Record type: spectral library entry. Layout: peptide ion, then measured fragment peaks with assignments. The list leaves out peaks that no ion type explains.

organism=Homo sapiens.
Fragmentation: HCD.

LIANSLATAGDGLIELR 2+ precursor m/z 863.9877
175.118  240 (y1)
186.086  142 (AN internal)
199.180  852 (a2)
202.082  106 (NS internal)
227.174  547 (b2)
255.108  182 (ANS-H2O internal)
273.118  239 (ANS internal)
288.202  425 (y2)
298.212  143 (b3)
299.171  89 (IAN internal)
315.165  127 (NSL internal)
386.201  133 (IANS internal)
417.244  177 (y3)
481.272  103 (b5-H2O)
482.260  130 (b5-NH3)
499.286  186 (b5)
530.328  88 (y4)
700.432  777 (y6)
815.459  94 (y7)
872.481  704 (y8)
943.518  505 (y9)
1044.564  806 (y10)
1097.583  106 (y11-H2O)
1115.600  999 (y11)
1228.688  297 (y12)
1315.724  211 (y13)
1429.753  92 (y14)
1430.752  105 (y14 iso1)
1500.793  170 (y15)
Conf.: 99%

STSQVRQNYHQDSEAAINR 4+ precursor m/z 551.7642
101.071  229 (immonium Q)
102.055  306 (immonium E)
110.071  999 (immonium H)
115.086  197 (AA-CO internal)
136.075  314 (immonium Y)
143.081  792 (AA internal)
161.091  801 (a2)
171.075  266 (b2-H2O)
175.118  394 (y1)
189.086  656 (b2)
272.135  253 (y2-NH3)
289.160  545 (y2)
402.245  666 (y3)
473.281  869 (y4)
544.321  696 (y5)
672.657  849 (y17+++)
760.389  390 (y7)
830.862  264 (b14++)
875.417  446 (y8)
1003.477  324 (y9)
Conf.: 99%

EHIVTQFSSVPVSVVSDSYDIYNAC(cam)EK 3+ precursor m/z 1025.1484
120.080  343 (immonium F)
147.112  129 (y1)
159.112  135 (SV-CO internal)
169.133  539 (VP-CO internal)
187.107  263 (SV internal)
197.128  422 (VP internal)
249.097  142 (b2-H2O)
266.149  999 (SVP-H2O internal)
267.108  261 (b2)
284.159  453 (SVP internal)
380.191  461 (b3)
383.228  267 (SVPV internal)
436.185  502 (y3)
479.261  267 (b4)
482.295  165 (PVSVV internal)
507.221  372 (y4)
555.780  167 (b10-H2O++)
562.297  138 (b5-H2O)
621.264  570 (y5)
690.356  178 (b6-H2O)
708.366  306 (b6)
784.326  730 (y6)
855.433  291 (b7)
897.411  271 (y7)
942.468  184 (b8)
1011.486  345 (b9-H2O)
1029.501  158 (b9)
1110.554  963 (b10-H2O)
1128.565  561 (b10)
1175.500  229 (y9)
1262.533  244 (y10)
1377.561  209 (y11)
1464.592  471 (y12)
1563.655  248 (y13)
Conf.: 99%

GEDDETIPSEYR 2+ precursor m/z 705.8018
102.055  69 (immonium E)
136.075  33 (immonium Y)
159.076  161 (a2)
175.118  81 (y1)
187.071  193 (b2)
231.060  55 (DD internal)
245.076  51 (ED internal)
302.097  33 (b3)
338.181  156 (y2)
360.102  58 (EDD internal)
554.251  33 (y4)
629.205  58 (b6-H2O)
651.307  999 (y5)
764.387  183 (y6)
865.432  223 (y7)
994.470  69 (y8)
1224.521  46 (y10)
Conf.: 99%

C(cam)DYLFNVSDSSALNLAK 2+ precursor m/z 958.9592
136.076  196 (immonium Y)
147.113  72 (y1)
218.150  93 (y2)
228.134  27 (LN internal)
262.118  87 (FN internal)
331.234  39 (y3)
375.202  39 (LFN internal)
445.277  140 (y4)
558.363  102 (y5)
629.397  78 (y6)
716.428  63 (y7)
796.295  34 (b6-NH3)
803.463  148 (y8)
895.365  283 (b7-NH3)
918.492  192 (y9)
987.515  31 (y10-H2O)
988.514  34 (y10-H2O iso1)
1005.521  999 (y10)
1104.588  330 (y11)
1201.613  124 (y12-NH3)
1218.634  452 (y12)
1365.702  196 (y13)
Conf.: 99%